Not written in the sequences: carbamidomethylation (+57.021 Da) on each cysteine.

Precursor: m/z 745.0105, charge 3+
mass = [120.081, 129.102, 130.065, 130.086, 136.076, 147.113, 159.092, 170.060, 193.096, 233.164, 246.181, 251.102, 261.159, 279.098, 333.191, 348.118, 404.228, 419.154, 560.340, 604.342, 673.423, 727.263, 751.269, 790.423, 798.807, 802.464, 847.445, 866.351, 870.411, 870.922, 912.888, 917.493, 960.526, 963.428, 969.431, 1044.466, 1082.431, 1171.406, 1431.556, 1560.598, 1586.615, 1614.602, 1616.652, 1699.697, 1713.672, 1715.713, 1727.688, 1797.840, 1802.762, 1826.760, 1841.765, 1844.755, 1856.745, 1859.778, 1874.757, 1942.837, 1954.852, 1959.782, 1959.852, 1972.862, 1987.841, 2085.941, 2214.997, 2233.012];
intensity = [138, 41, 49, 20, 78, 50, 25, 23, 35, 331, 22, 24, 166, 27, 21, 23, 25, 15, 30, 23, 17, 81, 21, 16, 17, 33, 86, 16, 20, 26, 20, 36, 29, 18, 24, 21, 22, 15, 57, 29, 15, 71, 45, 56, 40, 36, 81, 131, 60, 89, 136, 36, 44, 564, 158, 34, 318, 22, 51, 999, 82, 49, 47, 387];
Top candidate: FIIGSVSEDNSEDEISNLVK and a calcium ion in place of two protons (+37.947 Da), position not fixed by the fragments
Assignment confidence: 0.90
Other contenders: none
Protein's organism: Homo sapiens
Peak annotations:
1972.862 y18
1859.778 y17
2233.012 precursor
233.164 a2
1954.852 y18-18
261.159 b2
1874.757 b17
120.081 immonium F
1841.765 y17-18
1987.841 b18
1802.762 y16
1431.556 b13
1959.852 a18
147.113 y1
2085.941 y19
1616.652 y14
1856.745 b17-18
129.102 y1-18
917.493 y8
1715.713 y15
802.464 y7
560.340 y5
1560.598 b14
246.181 y2
130.086 y1-17
673.423 y6

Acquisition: The sample was sourced from Homo sapiens. Recorded for this sample: strain: Jurkat T cells with Raji B cells; material: cell lysate; extract: Strep-Tactin affinity purification of PD-1 complexes. Enzyme: trypsin. Spectrometer: Orbitrap Fusion Lumos. Where isotope peaks gave a fragment's charge, it was converted to its singly charged m/z.